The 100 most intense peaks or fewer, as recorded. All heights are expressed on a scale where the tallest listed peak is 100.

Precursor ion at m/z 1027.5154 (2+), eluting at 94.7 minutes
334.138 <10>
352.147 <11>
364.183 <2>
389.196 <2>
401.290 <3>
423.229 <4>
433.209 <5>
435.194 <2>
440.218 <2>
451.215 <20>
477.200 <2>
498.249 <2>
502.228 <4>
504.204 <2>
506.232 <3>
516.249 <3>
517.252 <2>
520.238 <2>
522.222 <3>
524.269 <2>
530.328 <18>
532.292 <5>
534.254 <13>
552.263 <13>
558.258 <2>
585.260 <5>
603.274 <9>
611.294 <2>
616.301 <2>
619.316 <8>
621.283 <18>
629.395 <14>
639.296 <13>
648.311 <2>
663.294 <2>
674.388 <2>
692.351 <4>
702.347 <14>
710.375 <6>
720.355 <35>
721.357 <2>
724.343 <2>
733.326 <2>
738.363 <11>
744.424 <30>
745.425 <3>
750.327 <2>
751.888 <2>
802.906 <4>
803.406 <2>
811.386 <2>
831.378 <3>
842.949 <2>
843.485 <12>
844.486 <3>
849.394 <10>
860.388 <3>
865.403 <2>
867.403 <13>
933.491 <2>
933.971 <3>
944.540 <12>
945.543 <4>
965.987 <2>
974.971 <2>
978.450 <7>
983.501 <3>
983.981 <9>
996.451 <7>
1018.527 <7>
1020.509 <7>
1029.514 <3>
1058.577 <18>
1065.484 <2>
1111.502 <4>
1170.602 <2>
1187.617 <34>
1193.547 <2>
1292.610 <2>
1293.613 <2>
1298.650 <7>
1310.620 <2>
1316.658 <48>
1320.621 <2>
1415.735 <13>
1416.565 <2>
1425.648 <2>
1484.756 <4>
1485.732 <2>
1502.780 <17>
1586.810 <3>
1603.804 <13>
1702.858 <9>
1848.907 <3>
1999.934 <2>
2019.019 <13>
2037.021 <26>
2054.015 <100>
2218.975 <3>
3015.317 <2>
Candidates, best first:
  TSYVTSVEENTVDVEILR: very strong, 99%
Monoisotopic mass: 2053.0215 Da; Backbone bonds with an ion: 14 of 17; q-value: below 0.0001; Taxon: Homo sapiens; Neutral mass: 2053.016 Da
Peak assignments: b3-H2O at 334.138; b3 at 352.147; internal YVT at 364.183; y3 at 401.290; b4-H2O at 433.209; b4 at 451.215; a5 at 524.269; y4 at 530.328; b5-H2O at 534.254; b5 at 552.263; b6-H2O at 621.283; y5 at 629.395; b6 at 639.296; b7-H2O at 720.355; b7-H2O 13C at 721.357; b7 at 738.363; y6 at 744.424; y6 13C at 745.425; y13^2 at 751.888; y15-H2O^2 at 842.949; y7 at 843.485; y7 13C at 844.486; b8-H2O at 849.394; b8 at 867.403; y16^2 at 933.491; y8 at 944.540; y8 13C at 945.543; b9-H2O at 978.450; b9 at 996.451; precursor-H2O^2 at 1018.527; y9 at 1058.577; y10-NH3 at 1170.602; y10 at 1187.617; b11-H2O at 1193.547; b12-H2O at 1292.610; b12-H2O 13C at 1293.613; y11-H2O at 1298.650; b12 at 1310.620; y11 at 1316.658; y12 at 1415.735; b13 at 1425.648; y13-H2O at 1484.756; y13-NH3 at 1485.732; y13 at 1502.780; y14-NH3 at 1586.810; y14 at 1603.804; y15 at 1702.858; y16-NH3 at 1848.907; precursor at 2054.015

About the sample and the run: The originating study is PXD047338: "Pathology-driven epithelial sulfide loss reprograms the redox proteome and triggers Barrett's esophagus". Species of origin: Homo sapiens. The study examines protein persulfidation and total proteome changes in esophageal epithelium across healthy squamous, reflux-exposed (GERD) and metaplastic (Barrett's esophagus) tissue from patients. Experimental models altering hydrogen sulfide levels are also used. Sample conditions: material: esophageal biopsy. The protein sample was treated with trypsin for digestion. Recorded on timsTOF Pro 2.